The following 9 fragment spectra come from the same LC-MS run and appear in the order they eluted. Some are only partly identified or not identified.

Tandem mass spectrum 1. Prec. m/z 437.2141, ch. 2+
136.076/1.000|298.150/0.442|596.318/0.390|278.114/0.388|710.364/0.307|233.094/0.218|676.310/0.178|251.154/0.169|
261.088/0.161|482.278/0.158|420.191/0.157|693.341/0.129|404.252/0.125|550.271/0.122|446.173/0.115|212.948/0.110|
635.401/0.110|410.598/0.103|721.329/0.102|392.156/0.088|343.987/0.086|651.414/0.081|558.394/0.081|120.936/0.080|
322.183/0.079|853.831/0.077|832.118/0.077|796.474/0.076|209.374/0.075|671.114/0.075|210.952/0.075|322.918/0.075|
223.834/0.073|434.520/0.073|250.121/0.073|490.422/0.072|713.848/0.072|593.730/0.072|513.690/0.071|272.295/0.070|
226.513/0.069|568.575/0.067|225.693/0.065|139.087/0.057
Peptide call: YNNAIHAA
Assignment confidence: 0.95
Mods: none; Monoisotopic mass: 872.4141 Da; Matched intensity: 51%; Cleavages seen: 4 of 7; Precursor neutral mass: 872.414 Da
Peak identities:
136.08,imm. Y
250.12,a_2
261.09,b_2-NH3
278.11,b_2
298.15,y_3
392.16,b_3
446.17,b_4-NH3
482.28,y_5
596.32,y_6
693.34,y_7-NH3
710.36,y_7

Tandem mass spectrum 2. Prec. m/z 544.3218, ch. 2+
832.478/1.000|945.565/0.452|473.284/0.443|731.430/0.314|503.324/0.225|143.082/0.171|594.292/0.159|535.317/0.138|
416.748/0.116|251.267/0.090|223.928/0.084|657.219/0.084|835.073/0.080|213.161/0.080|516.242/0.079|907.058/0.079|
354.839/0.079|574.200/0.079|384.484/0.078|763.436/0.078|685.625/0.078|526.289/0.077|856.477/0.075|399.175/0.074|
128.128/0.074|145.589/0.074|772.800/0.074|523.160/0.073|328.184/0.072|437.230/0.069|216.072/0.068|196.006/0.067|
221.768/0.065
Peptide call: AAITK[+100.0160]TLAAK
Assignment confidence: 0.35
Precursor neutral mass: 1086.629 Da
Peak identities:
143.08,b_2
416.75,y_7++
473.28,y_8++
503.32,y_5
535.32,p-H2O++
731.43,y_6
832.48,y_7
945.57,y_8

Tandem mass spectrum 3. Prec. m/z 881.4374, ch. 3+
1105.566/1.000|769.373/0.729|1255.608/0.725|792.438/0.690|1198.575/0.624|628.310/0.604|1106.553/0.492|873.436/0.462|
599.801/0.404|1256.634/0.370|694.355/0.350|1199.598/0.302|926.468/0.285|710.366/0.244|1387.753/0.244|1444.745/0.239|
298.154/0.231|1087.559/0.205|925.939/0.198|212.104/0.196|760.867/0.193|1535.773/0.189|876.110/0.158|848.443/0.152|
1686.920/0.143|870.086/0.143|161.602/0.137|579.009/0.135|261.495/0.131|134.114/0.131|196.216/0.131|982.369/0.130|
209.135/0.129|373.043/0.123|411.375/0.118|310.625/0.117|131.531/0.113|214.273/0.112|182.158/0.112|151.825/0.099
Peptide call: LQAQHLTPSEPNAGPK[+100.0160]YNNAIHAA
Assignment confidence: 0.40
Precursor neutral mass: 2641.290 Da
Peak identities:
212.10,internal PN
298.15,y_3
599.80,y_10++
628.31,y_11++
694.36,b_13++
710.37,y_7
760.87,y_14-NH3++
769.37,y_14++
792.44,b_7
873.44,y_8
925.94,y_17++
1087.56,b_10-H2O
1105.57,b_10
1198.58,y_10
1255.61,y_11
1444.75,b_14

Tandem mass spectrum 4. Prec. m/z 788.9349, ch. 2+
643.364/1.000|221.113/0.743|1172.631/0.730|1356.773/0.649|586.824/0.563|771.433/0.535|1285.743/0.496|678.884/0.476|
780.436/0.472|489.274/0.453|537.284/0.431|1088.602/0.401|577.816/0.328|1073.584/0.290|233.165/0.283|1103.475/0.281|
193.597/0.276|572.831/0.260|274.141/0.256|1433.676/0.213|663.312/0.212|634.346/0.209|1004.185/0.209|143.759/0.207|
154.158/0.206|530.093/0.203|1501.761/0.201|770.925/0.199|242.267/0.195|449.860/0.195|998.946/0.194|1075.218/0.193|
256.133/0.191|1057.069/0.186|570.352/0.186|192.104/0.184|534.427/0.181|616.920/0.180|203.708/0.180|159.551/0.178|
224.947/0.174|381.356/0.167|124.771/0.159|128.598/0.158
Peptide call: FLK[+100.0160]GKPNSTVLATT
Assignment confidence: 0.40
Precursor neutral mass: 1575.855 Da
Peak identities:
221.11,y_2
233.17,a_2
274.14,y_3-H2O
489.27,b_3
537.28,b_9++
577.82,b_10-H2O++
586.82,b_10++
634.35,b_11-H2O++
643.36,b_11++
678.88,b_12++
771.43,b_6
780.44,p-NH3++
1073.58,b_9
1088.60,y_11
1172.63,b_10
1285.74,b_11
1356.77,b_12

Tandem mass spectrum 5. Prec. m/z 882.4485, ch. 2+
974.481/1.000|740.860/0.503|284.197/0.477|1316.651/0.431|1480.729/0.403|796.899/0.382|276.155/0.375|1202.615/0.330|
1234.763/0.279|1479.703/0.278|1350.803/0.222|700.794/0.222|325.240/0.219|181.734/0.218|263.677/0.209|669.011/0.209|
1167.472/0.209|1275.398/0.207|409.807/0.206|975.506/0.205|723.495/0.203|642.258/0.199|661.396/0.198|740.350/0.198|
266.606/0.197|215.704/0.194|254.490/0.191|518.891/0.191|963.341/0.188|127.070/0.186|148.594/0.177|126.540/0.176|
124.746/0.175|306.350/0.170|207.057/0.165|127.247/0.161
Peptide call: VAIYNK[+100.0160]GDNGEIIEK via the M+1 peak
Assignment confidence: 0.40
Precursor neutral mass: 1762.882 Da (M+1 peak)
Peak identities:
276.16,y_2
284.20,b_3
740.35,y_12++
796.90,y_13++
974.48,y_9
1316.65,y_11
1479.70,y_12

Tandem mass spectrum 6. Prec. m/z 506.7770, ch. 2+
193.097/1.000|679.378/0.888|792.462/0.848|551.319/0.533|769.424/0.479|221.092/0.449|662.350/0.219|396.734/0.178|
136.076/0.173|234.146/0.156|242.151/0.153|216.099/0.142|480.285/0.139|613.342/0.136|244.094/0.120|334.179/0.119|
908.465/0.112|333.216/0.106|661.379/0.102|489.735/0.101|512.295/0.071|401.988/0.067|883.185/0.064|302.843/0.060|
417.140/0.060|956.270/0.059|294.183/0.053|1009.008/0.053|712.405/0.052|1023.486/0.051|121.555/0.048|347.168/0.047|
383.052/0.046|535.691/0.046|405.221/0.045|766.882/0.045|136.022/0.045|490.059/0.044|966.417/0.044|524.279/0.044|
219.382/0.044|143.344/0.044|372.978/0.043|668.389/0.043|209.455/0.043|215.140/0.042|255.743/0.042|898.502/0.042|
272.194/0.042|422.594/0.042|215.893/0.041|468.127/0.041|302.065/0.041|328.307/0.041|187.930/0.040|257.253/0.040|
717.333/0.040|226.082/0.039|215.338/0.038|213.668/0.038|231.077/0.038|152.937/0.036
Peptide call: GYLQAFVSK
Assignment confidence: 0.99
Mods: none; Monoisotopic mass: 1011.5389 Da; Matched intensity: 61%; Cleavages seen: 6 of 8; Precursor neutral mass: 1011.539 Da
Peak identities:
136.08,imm. Y
193.10,a_2
221.09,b_2
234.15,y_2
242.15,internal LQ
333.22,y_3
334.18,b_3
396.73,y_7++
480.29,y_4
551.32,y_5
662.35,y_6-NH3
679.38,y_6
792.46,y_7

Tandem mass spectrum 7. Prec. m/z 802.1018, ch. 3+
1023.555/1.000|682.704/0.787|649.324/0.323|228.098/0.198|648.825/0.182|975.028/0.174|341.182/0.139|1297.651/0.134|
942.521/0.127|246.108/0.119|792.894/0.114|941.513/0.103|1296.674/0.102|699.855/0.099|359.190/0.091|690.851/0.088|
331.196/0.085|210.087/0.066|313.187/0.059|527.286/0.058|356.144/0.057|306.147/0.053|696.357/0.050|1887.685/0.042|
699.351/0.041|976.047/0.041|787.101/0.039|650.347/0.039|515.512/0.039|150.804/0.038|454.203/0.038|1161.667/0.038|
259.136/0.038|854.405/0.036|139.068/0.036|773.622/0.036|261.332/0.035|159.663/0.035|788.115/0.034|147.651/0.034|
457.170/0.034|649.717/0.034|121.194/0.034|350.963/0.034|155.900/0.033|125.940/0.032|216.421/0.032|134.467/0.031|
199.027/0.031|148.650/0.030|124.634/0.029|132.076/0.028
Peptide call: ASSLPPNALKPAFGPPDKVAAQK[+100.0160]
Assignment confidence: 0.40
Precursor neutral mass: 2403.284 Da
Peak identities:
228.10,b_3-H2O
246.11,b_3
259.14,y_4++
331.20,a_4
341.18,b_4-H2O
359.19,b_4
527.29,y_9++
649.32,b_7-H2O
975.03,y_18++
1023.56,y_19++

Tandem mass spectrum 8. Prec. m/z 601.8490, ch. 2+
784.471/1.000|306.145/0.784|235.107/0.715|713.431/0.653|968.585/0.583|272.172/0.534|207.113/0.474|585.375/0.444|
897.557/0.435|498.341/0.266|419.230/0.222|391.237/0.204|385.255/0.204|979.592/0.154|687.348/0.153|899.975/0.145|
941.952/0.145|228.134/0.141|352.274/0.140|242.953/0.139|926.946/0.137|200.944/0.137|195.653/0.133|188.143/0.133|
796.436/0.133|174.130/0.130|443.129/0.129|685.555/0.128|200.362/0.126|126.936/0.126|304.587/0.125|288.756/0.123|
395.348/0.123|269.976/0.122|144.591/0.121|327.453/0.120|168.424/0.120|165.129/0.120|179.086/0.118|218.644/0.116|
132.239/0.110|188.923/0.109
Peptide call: SFALAQSLIPR
Assignment confidence: 0.99
Mods: none; Monoisotopic mass: 1201.6819 Da; Matched intensity: 65%; Cleavages seen: 8 of 10; Precursor neutral mass: 1201.683 Da
Peak identities:
207.11,a_2
235.11,b_2
272.17,y_2
306.15,b_3
385.26,y_3
391.24,a_4
419.23,b_4
498.34,y_4
585.38,y_5
687.35,b_7-H2O
713.43,y_6
784.47,y_7
897.56,y_8
968.59,y_9

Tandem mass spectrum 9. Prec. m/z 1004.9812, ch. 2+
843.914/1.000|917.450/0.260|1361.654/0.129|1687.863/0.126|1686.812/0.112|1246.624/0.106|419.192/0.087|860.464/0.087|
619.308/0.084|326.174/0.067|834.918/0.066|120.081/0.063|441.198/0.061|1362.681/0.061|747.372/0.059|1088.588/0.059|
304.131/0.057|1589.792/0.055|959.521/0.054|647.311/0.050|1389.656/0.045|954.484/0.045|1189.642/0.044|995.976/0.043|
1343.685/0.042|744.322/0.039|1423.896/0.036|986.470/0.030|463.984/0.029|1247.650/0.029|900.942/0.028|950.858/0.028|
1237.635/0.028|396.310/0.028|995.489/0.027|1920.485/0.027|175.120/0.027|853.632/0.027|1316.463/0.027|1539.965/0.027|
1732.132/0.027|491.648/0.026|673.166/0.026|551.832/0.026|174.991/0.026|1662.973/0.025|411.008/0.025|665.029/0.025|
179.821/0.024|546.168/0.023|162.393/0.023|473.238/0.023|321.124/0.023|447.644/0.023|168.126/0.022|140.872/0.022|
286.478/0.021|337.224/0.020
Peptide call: SSFPK[+100.0160]DGTEVLQSIEDR via the M+1 peak
Assignment confidence: 0.90
Mods: succinylation on K5; Monoisotopic mass: 2006.9433 Da; Matched intensity: 70%; Cleavages seen: 11 of 16; Precursor neutral mass: 2007.948 Da (M+1 peak)
Peak identities:
120.08,imm. F
175.12,y_1
304.13,b_3-H2O
326.17,internal PK[+100.0160]
419.19,b_4
441.20,internal PK[+100.0160]D
473.24,internal FPK[+100.0160]
619.31,y_5
647.31,b_5
744.32,b_6-H2O
747.37,y_6
834.92,y_14-H2O++
843.91,y_14++
860.46,y_7
917.45,y_15++
959.52,y_8
995.49,p-H2O++
995.98,p-NH3++
1246.62,y_11
1361.65,y_12
1389.66,b_12
1589.79,b_14
1686.81,y_14

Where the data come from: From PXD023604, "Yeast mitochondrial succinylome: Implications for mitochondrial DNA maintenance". The sample was sourced from Saccharomyces cerevisiae. Sample conditions: material: mitochondria (mitoplasts); genotype: wild type; extract: anti-succinyllysine enrichment. Protein cleavage by trypsin. The instrument in this experiment was LTQ Orbitrap Elite; ions were fragmented by HCD.